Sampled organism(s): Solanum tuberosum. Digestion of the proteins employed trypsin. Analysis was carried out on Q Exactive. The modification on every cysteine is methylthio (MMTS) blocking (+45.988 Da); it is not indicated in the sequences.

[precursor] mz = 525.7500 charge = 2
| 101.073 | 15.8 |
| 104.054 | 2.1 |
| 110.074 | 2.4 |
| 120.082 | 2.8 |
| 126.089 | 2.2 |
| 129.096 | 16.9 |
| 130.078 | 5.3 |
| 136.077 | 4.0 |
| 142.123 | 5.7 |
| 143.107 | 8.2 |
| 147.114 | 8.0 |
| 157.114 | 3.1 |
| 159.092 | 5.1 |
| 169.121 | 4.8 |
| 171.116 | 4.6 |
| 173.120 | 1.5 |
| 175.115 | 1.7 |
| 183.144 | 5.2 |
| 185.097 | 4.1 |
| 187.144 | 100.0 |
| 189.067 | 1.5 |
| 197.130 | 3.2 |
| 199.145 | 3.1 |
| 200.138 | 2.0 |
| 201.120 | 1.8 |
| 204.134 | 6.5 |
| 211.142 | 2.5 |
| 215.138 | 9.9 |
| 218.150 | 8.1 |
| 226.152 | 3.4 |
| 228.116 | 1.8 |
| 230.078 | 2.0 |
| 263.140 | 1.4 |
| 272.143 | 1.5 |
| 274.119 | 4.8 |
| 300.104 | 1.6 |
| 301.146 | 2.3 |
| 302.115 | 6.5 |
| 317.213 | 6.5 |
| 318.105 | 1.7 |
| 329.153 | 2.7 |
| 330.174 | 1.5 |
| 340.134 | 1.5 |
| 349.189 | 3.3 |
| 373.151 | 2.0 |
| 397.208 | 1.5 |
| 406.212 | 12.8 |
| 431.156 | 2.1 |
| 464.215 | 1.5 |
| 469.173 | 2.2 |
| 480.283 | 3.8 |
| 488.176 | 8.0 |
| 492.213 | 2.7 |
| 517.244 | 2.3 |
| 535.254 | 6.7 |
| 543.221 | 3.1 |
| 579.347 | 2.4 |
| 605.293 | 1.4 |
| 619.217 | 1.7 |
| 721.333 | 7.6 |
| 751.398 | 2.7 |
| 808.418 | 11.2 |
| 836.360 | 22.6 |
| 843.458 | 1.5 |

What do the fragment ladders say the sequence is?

Since the precursor at m/z 525.7500 has charge 2+, its neutral mass is 1049.485 Da.

y series read C-terminus first; origin at water plus a proton (19.018):
y1 147.114: +128.096 = K
y2 218.150: +71.036 = A
y3 349.189: +131.039 = M
y4 406.212: +57.023 = G
y5 535.254: +129.042 = E
y6 721.333: +186.079 = W
y7 836.360: +115.027 = D
From the last y ion to the intact peptide (MH+): 214.13 = maybe L/I + T; order not shown

What the steps support is [gap 214.13]DWEGMAK; they leave the rest open.

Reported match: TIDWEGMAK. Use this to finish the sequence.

TI weighs 214.132, for the gap of 214.13.
Whole peptide: calculated 1049.485 Da, measured 1049.485.

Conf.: very strong, 99%
Peaks accounted for: 104.054: imm(M) | 147.114: y1 | 159.092: imm(W) | 187.144: a2 | 197.130: b2-H2O | 200.138: y2-H2O | 201.120: y2-NH3 | 215.138: b2 | 218.150: y2 | 274.119: internal DW-CO | 302.115: internal DW | 349.189: y3 | 373.151: internal WEG | 406.212: y4 | 431.156: internal DWE | 488.176: internal DWEG | 517.244: parent-NH3(2+) | 535.254: y5 | 721.333: y6 | 836.360: y7
Further peaks fit a co-eluting peptide: GALGGDVYLGK [z=2] - 204.134: y2 | 480.283: y4 | 579.347: y5 | 751.398: y7 | 808.418: y8